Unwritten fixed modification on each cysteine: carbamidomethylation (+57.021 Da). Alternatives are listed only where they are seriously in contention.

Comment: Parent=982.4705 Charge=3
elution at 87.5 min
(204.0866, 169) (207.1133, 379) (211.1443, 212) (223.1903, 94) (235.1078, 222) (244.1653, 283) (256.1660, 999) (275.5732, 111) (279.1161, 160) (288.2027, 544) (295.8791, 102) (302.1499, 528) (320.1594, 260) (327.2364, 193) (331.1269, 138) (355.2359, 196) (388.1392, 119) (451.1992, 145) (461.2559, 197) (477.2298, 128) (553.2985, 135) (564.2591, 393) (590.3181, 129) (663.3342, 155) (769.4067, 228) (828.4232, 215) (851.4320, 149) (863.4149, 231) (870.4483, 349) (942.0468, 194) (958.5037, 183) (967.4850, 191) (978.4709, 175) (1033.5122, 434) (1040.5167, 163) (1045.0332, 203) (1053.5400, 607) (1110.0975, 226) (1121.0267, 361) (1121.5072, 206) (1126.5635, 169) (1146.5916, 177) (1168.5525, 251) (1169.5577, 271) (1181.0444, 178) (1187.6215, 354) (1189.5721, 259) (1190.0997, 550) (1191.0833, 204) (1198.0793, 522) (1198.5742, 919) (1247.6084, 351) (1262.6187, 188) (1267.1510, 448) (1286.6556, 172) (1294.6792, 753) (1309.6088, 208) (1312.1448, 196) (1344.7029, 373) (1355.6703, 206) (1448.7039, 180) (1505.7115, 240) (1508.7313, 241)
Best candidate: VGEPGILCVDCSEAGPGTLGLEAVSDSGAK
How sure: very likely
Mods: only the fixed ones
Calculated monoisotopic mass: 2944.3794 Da
Mass error: +3.5 ppm
Share of listed intensity explained: 11%
Bonds covered: 8 of 29
Measured neutral mass: 2944.390 Da
Assignments:
477.2298,y(5)
564.2591,y(6)
663.3342,y(7)
863.4149,y(9)
1033.5122,y(11)
1146.5916,y(12)
553.2985,b(6)
1040.5167,b(10)
1286.6556,y(14)-H2O

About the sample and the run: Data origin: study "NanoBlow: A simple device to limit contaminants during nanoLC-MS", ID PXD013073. Sample species: Mus musculus. Enzymatic digestion was performed using trypsin. The spectra come from Q Exactive, and fragmentation was by HCD.